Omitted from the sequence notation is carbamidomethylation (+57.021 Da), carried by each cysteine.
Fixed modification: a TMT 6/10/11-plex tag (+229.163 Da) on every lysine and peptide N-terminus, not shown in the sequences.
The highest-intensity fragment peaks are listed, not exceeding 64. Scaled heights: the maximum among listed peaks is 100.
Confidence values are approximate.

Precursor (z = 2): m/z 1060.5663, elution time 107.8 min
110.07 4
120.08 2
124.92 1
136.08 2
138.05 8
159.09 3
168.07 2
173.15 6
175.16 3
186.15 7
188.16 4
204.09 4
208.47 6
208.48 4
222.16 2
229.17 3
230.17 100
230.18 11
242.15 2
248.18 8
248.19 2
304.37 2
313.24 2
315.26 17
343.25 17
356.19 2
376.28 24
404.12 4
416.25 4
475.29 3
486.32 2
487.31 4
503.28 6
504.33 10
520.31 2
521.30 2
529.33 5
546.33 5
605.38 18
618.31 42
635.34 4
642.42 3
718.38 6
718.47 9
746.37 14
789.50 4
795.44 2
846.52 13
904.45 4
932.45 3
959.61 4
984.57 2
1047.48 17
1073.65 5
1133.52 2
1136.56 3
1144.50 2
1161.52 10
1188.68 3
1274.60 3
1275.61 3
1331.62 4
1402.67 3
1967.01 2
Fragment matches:
m/z 230.17: cleaved tag
m/z 618.31: b3
m/z 376.28: y1
m/z 605.38: y3
m/z 1047.48: b6
m/z 343.25: b1
m/z 315.26: a1
m/z 746.37: b4
m/z 846.52: y6
m/z 504.33: y2
m/z 1161.52: b7
m/z 718.47: y4
m/z 503.28: b2
m/z 718.38: a4
m/z 1073.65: y8
m/z 959.61: y7
m/z 904.45: a5
m/z 789.50: y5
m/z 404.12: internal-CDQ
m/z 1331.62: b9
m/z 487.31: y2-NH3
m/z 932.45: b5
m/z 1275.61: b8 isotope
m/z 475.29: a2
m/z 1274.60: b8
m/z 159.09: imm W
m/z 1188.68: y9
m/z 1402.67: b10
m/z 486.32: y2-H2O
m/z 242.15: internal-LGA
m/z 1144.50: b7-NH3
m/z 1133.52: a7
m/z 356.19: internal-NLGA
First choice: ICDQWDNLGALTQK
Posterior probability: 99%
Mods: only the fixed ones; Calculated mass: 2119.1138 Da; Mass error: +2.0 ppm; From protein: Alpha-actinin-1 (ACTN1, P12814); Position in protein: 479-492; Residues whose order the peaks leave open: none

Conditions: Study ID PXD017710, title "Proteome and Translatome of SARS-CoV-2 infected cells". Sample: Homo sapiens. The sample: run type: fraction series; material: cells; fraction: 6. Protease used: trypsin. The mass spectrometer used was Q Exactive HF, with HCD as the fragmentation method.